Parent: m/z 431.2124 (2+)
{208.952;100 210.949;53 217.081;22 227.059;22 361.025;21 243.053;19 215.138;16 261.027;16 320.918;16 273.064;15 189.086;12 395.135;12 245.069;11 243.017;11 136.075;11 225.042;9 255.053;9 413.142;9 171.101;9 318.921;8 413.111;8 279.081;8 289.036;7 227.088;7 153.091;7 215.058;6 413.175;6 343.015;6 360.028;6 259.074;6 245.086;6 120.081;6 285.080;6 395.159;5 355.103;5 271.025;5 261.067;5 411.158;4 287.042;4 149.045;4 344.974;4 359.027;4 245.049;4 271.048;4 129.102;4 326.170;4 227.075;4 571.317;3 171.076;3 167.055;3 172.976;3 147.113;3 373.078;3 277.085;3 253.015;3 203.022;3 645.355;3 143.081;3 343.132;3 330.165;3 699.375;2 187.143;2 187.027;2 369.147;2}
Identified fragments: no assignments
Best match: no reliable match

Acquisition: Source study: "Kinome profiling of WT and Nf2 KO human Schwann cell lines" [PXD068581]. The sample was prepared from Homo sapiens. Experimental condition: strain: hTERT ipn02.3 2lambda Schwann cell line; material: cultured Schwann cells; genotype: NF2 knockout; clone: NF2 knockout clone 3; medium: DMEM with 10% fetal bovine serum; extract: multiplexed kinase inhibitor bead (MIB) enrichment. Digestion: trypsin. Spectra were recorded on Q Exactive HF using HCD fragmentation.